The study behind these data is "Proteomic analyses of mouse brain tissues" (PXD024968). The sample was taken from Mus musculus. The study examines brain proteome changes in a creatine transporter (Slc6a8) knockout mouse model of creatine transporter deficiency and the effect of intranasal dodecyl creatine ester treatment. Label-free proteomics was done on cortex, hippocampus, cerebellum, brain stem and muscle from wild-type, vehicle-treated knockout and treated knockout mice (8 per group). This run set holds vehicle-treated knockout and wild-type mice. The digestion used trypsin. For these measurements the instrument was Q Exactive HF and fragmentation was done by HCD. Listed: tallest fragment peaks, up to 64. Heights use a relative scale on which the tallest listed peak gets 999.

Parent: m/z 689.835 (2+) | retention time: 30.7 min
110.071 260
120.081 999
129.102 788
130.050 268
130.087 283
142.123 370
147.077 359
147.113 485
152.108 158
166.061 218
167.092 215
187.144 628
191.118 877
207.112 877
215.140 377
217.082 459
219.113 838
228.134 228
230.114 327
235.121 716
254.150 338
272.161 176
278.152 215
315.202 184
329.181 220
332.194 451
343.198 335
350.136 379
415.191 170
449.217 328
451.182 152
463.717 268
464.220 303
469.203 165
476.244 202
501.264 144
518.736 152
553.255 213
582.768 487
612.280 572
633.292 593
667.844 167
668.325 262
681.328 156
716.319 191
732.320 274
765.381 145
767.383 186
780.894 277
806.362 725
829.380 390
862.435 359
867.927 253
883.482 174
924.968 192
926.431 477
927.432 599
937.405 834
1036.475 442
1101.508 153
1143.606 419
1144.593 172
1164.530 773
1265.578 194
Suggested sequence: LTGAVMH[+57.0215]YGNMK
P(correct): 90%
Could also be: n/a
Mods: carbamidomethylation on H7; Molecular formula: C59H95N17O17S2; Share of listed intensity explained: 45%; Backbone bonds with an ion: 10 of 11; Neutral mass: 1377.655 Da
Assignments: Imm-H (110.071) | y1-H2O (129.102) | y1-NH3 (130.087) | y1 (147.113) | a2 (187.144) | b2 (215.140) | int. GAV (228.134) | int. TGA (230.114) | b3-H2O (254.150) | b3 (272.161) | y2 (278.152) | a4 (315.202) | int. TGAV (329.181) | b4 (343.198) | y4 (449.217) | y7²⁺ (469.203) | y8²⁺ (518.736) | y10²⁺ (582.768) | y5 (612.280) | y11²⁺ (633.292) | parent-NH3²⁺ (681.328) | b7 (767.383) | y6 (806.362) | y7 (937.405) | y8 (1036.475) | b10 (1101.508) | y10 (1164.530) | y11 (1265.578)